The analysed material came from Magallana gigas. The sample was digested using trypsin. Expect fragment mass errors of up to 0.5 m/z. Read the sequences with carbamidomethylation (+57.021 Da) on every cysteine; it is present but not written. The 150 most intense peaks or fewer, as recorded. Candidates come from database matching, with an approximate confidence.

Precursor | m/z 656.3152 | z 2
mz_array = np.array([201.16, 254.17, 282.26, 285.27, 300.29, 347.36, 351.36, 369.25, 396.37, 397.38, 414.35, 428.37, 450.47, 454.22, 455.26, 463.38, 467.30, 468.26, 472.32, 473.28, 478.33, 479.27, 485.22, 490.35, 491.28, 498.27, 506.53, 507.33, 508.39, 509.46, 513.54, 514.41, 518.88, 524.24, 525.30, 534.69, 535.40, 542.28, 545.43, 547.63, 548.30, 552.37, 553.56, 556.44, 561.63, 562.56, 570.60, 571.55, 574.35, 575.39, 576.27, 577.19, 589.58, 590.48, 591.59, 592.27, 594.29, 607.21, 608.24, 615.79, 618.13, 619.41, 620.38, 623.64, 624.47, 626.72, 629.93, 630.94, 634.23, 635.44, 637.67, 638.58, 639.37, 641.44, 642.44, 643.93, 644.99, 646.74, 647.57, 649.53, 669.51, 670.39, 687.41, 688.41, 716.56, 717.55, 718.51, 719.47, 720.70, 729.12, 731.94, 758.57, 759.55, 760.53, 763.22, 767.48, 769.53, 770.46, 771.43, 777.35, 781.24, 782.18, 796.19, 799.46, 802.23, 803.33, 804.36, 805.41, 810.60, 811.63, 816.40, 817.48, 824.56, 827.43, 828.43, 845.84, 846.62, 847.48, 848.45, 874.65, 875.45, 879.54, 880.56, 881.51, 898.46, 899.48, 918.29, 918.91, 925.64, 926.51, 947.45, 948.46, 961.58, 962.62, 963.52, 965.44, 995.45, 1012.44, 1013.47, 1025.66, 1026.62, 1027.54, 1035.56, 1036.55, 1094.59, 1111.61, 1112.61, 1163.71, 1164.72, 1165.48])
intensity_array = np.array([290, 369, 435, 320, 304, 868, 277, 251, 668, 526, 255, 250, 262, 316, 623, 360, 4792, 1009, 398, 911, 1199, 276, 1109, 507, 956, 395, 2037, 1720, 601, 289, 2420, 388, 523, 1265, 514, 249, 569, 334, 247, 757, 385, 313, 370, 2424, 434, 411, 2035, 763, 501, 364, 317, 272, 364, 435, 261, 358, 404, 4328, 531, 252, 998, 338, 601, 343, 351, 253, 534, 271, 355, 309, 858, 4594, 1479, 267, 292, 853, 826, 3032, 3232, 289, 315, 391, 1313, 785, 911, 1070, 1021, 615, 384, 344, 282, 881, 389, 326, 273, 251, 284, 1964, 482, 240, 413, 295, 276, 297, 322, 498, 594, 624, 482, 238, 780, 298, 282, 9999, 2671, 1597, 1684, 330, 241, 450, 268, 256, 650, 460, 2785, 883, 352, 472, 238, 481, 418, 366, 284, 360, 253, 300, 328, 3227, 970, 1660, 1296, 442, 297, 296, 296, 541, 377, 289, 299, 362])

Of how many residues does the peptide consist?
Peptide length = 12 residues.

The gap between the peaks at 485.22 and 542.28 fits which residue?
A residue mass of 57.02, that of glycine (G), matches the observed gap of 57.06.

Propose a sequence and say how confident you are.
EAVNAGYEMSLK, very strong

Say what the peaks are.
* 347.36 = y3
* 478.33 = y4
* 607.21 = y5
* 770.46 = y6
* 827.43 = y7
* 898.46 = y8
* 1012.44 = y9
* 1111.61 = y10
* 556.44 = y10(2+)
* 201.16 = b2
* 485.22 = b5
* 542.28 = b6
* 965.44 = b9
* 995.45 = y9-NH3
* 282.26 = b3-H2O
* 467.30 = b5-H2O
* 524.24 = b6-H2O
* 687.41 = b7-H2O
* 816.40 = b8-H2O
* 947.45 = b9-H2O
* 647.57 = parent-H2O(2+)
* 479.27 = y4 M+1
* 608.24 = y5 M+1
* 771.43 = y6 M+1
* 817.48 = b8-H2O M+1
* 828.43 = y7 M+1
* 899.48 = y8 M+1
* 1013.47 = y9 M+1
* 1112.61 = y10 M+1

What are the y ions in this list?
y3, y4, y5, y6, y7, y8, y9 and y10.